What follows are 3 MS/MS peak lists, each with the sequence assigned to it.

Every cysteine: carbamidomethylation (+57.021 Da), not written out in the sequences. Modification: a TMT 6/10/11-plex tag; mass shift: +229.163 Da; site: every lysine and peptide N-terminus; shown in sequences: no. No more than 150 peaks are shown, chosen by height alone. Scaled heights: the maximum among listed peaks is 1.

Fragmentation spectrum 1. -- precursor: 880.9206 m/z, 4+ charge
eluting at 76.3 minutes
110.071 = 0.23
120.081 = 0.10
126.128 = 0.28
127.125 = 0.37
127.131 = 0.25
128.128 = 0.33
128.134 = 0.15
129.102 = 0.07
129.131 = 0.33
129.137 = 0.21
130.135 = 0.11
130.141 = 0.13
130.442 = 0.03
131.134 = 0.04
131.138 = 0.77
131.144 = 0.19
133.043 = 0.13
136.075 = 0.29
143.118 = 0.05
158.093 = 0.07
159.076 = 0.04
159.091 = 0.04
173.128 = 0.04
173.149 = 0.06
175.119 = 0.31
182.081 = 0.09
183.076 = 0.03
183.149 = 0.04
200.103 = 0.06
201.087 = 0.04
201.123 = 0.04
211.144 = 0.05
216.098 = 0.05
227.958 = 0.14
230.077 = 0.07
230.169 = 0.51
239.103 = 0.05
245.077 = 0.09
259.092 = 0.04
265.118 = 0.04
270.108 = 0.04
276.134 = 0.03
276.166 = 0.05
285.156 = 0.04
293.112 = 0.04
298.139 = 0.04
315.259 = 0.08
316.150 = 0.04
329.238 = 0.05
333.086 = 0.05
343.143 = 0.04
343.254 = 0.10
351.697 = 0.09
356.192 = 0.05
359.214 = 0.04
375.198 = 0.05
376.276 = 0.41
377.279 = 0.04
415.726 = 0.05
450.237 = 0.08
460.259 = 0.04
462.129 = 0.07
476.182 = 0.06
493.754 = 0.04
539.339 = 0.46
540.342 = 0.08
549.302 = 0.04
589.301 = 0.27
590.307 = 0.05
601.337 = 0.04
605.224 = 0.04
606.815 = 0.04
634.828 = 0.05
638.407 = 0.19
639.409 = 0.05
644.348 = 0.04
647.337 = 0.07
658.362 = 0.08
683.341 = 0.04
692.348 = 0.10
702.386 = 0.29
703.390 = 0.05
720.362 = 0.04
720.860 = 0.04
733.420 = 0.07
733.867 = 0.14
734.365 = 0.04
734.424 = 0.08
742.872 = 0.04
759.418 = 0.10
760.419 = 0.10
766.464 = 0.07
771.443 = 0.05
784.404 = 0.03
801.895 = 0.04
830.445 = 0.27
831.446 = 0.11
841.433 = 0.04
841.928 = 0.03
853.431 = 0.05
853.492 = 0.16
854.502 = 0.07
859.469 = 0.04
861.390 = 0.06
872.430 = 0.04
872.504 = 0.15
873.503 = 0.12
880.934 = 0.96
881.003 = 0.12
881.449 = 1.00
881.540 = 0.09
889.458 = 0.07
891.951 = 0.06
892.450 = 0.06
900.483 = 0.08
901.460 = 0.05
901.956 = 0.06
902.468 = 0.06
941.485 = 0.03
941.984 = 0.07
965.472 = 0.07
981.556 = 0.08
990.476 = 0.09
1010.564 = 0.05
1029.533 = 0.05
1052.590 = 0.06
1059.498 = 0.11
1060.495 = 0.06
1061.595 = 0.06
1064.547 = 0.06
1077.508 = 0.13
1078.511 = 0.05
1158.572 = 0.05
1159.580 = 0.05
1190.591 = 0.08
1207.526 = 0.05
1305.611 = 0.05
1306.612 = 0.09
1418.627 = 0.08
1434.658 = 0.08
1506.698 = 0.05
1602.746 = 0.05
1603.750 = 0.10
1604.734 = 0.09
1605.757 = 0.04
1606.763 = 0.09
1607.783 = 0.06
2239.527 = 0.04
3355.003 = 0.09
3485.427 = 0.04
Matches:
* TEELQCSIDEAQFCGDELNAQSQVYK [0.99]
Fragment assignments:
reporter ion: 131.14
intact tag: 230.17
y2: 539.34
y1: 376.28
reporter ion: 127.13
reporter ion: 129.13
reporter ion: 128.13
Imm-Y: 136.08
b4: 702.39
reporter ion: 126.13
b5: 830.45
b3: 589.30
reporter ion: 127.13
reporter ion: 129.14
y3: 638.41
reporter ion: 131.14
y5: 853.49
reporter ion: 128.13
Imm-C(cam): 133.04
b7: 1077.51
reporter ion: 130.14
reporter ion: 130.14
b5 isotope: 831.45
b7-H2O: 1059.50
Imm-F: 120.08
b6: 990.48
b10: 1434.66
b8: 1190.59
y2 isotope: 540.34
y6: 981.56
int CGDE: 462.13
y4: 766.46
y5 isotope: 854.50
b7-H2O isotope: 1060.50
y7: 1052.59
int CSID: 476.18
b7 isotope: 1078.51
b3 isotope: 590.31
b4 isotope: 703.39
b9: 1305.61
y3 isotope: 639.41
int CGD: 333.09
reporter ion: 131.13
b2: 460.26
y1 isotope: 377.28
int SID-H2O: 298.14
int SID: 316.15

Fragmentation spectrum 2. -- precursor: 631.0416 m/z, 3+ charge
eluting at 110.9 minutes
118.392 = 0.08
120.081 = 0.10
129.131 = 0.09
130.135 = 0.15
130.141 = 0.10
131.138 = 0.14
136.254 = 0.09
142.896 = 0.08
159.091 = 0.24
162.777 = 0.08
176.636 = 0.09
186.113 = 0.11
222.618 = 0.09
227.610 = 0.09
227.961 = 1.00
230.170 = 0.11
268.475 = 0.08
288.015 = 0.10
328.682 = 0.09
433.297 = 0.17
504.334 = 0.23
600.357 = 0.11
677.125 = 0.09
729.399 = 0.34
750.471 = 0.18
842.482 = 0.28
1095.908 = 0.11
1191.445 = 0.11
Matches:
* AVAEELLWFVAGK [0.99]
Fragment assignments:
b5: 729.40
b6: 842.48
Imm-W: 159.09
y3: 504.33
y5: 750.47
y2: 433.30
reporter ion: 130.14
reporter ion: 131.14
b4: 600.36
intact tag: 230.17
Imm-F: 120.08
reporter ion: 130.14
reporter ion: 129.13

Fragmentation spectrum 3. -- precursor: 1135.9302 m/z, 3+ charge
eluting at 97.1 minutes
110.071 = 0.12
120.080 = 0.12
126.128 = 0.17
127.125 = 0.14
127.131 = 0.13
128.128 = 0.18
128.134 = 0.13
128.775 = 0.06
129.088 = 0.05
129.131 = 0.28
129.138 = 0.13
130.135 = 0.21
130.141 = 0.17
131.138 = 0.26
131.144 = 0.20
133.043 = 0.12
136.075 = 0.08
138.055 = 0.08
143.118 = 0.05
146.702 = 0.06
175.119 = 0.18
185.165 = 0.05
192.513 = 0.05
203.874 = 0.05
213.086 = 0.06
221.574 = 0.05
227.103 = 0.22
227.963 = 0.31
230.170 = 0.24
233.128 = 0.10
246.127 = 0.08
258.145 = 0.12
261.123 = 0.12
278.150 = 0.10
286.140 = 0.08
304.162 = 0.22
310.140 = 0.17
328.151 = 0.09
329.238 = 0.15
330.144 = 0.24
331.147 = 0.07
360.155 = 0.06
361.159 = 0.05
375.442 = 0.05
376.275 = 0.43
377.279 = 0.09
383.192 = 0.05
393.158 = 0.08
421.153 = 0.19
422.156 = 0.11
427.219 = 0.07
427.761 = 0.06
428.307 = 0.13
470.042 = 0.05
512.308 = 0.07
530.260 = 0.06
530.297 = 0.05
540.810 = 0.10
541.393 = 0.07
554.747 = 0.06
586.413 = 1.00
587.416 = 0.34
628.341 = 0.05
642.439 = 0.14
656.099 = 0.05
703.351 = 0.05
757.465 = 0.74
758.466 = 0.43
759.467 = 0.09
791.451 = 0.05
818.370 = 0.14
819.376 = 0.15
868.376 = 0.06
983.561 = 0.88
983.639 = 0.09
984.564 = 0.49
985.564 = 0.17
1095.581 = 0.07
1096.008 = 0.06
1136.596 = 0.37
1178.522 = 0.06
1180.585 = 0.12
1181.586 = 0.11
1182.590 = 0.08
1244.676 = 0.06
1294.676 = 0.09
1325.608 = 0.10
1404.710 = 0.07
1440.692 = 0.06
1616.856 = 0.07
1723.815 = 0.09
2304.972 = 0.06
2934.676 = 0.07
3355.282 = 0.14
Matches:
* VVLTDPEPYCIVAPETVIFCDGDPIK [0.90]
Fragment assignments:
y3: 586.41
b7: 983.56
b5: 757.47
b7 isotope: 984.56
b5 isotope: 758.47
y1: 376.28
y3 isotope: 587.42
reporter ion: 129.13
reporter ion: 131.14
intact tag: 230.17
int PE: 227.10
reporter ion: 130.14
reporter ion: 131.14
int PYC: 421.15
reporter ion: 128.13
b7 2nd isotope: 985.56
reporter ion: 130.14
reporter ion: 126.13
int PET-H2O: 310.14
b1: 329.24
b4: 642.44
reporter ion: 127.13
b2: 428.31
reporter ion: 128.13
reporter ion: 129.14
reporter ion: 127.13
y8: 1180.59
Imm-C(cam): 133.04
Imm-F: 120.08
int PY: 261.12
y8 isotope: 1181.59
int PYC isotope: 422.16
int PY-CO: 233.13
b5 2nd isotope: 759.47
int PET: 328.15
y1 isotope: 377.28
y8 2nd isotope: 1182.59
Imm-Y: 136.08
int LTDP: 427.22
b3: 541.39
int DP: 213.09
int GDPI: 383.19

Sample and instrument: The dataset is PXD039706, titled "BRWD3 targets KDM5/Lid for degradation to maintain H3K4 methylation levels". The sample was obtained from Drosophila melanogaster. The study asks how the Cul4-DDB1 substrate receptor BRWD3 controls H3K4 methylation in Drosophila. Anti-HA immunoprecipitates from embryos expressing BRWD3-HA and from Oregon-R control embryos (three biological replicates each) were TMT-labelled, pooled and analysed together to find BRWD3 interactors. 18-24 h embryos lysed in NP40 buffer; anti-HA magnetic bead IP; methanol/chloroform precipitation, trypsin digestion, TMT10plex labelling, pooled; MudPIT (C18/SCX) nanoLC-MS/MS with data-dependent HCD on Orbitrap. Sample details: material: embryos; time: 18-24 h after egg laying; extract: anti-HA immunoprecipitation; mixed conditions: BRWD3-HA IP and Oregon-R control IP, 3 replicates each. The enzyme used for digestion was trypsin. Peptides were fragmented with HCD and the spectra were recorded on Orbitrap Fusion.